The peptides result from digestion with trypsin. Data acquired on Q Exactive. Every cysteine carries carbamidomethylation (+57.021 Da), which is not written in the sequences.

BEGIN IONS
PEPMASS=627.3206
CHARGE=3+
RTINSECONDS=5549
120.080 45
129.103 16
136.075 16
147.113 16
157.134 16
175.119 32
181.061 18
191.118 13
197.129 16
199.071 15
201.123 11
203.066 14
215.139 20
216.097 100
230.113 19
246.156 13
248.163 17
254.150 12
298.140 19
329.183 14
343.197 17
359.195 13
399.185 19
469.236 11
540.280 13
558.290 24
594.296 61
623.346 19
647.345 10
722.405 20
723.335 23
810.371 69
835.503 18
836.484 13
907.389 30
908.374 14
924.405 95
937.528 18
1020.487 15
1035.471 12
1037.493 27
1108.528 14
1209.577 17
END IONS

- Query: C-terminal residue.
  The residue is arginine (R).

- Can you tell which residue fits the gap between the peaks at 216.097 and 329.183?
  The gap equals 113.086 and corresponds to leucine or isoleucine (L/I), which has a residue mass of 113.084.

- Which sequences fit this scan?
  SQLSAAITALNSESNFAR
Estimated confidence: near certain, 99%

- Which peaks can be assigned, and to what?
  120.080 is Imm-F, 175.119 is y1, 197.129 is internal IT-H2O, 199.071 is b2-NH3, 201.123 is internal LS, 215.139 is internal IT, 216.097 is b2, 230.113 is internal SAA, 246.156 is y2, 329.183 is b3, 343.197 is internal LSAA, 399.185 is b4-NH3, 469.236 is b5-H2O, 540.280 is b6-H2O, 558.290 is b6, 594.296 is y5, 723.335 is y6, 810.371 is y7, 907.389 is y8-NH3, 924.405 is y8, 1020.487 is y9-NH3, 1037.493 is y9, 1108.528 is y10, 1209.577 is y11

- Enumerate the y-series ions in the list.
  y1, y2, y5, y6, y7, y8, y9, y10 and y11.

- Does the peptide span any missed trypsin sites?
  None were missed.